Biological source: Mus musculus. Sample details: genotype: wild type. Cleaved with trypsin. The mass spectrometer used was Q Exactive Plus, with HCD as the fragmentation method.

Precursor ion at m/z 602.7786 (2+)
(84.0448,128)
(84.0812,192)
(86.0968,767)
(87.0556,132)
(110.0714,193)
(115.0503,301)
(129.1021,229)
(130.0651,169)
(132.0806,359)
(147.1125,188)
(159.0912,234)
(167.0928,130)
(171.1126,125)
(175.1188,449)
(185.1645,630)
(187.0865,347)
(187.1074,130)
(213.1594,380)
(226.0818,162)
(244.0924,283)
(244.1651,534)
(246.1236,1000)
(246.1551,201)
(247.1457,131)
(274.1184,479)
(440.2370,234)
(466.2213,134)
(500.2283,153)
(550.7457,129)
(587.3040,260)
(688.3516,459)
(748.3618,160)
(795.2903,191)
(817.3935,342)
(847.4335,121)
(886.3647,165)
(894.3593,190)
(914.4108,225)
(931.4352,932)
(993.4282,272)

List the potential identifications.
* SWNETFH[Carbamidomethyl]AR: 90%

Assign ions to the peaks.
Imm-E-H2O 84.0448, Imm-N 87.0556, Imm-H 110.0714, Imm-W 159.0912, y1 175.1188, int(NE-H2O) 226.0818, int(NE) 244.0924, a2 246.1236, y2 246.1551, b2 274.1184, y3 440.2370, y7²⁺ 466.2213, y8-NH3²⁺ 550.7457, y4 587.3040, y5 688.3516, y6 817.3935, y7-NH3 914.4108, y7 931.4352

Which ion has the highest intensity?
For m/z 246.1236, the assignment is a2: the first 2 residues (SW), charge 1+, minus CO.